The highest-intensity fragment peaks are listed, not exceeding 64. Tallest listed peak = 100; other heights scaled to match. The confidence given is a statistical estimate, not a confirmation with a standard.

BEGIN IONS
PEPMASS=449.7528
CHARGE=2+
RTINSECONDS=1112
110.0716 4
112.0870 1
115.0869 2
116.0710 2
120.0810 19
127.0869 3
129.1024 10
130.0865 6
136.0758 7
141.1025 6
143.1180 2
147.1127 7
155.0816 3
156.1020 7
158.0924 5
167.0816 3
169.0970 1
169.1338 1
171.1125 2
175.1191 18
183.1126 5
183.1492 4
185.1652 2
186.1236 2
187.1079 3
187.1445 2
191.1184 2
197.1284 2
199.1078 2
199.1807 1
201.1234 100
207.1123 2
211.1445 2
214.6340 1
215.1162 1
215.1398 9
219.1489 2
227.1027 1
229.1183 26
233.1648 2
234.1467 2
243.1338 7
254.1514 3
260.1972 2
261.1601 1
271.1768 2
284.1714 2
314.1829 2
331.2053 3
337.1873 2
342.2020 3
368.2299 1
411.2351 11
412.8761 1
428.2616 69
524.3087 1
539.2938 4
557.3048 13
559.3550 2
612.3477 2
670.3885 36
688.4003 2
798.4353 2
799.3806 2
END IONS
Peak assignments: y1 +R = 175.1191, y3 +GV = 331.2053, y4 +P = 428.2616, y4(2+) = 214.6340, y5 +E = 557.3048, y6 +L = 670.3885, b2 +DL = 229.1183, b3 +L = 342.2020, y1-17 = 158.0924, y3-17 = 314.1829, y4-17 = 411.2351, y5-18 = 539.2938, a2 = 201.1234, internal-PG-28 = 127.0869, internal-PG = 155.0816, internal-EP-28 = 199.1078, internal-LE-28 = 215.1398, internal-EP = 227.1027, internal-LE = 243.1338, internal-PGV = 254.1514, imm(R-17) = 112.0870
Leading candidate: DLLEPGVR (0.99)
Elemental formula: C39H67N11O13
Theoretical neutral mass: 897.4920 Da
Mass error: -1.0 ppm

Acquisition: The proteins had been digested by trypsin. MS/MS acquired on Q Exactive.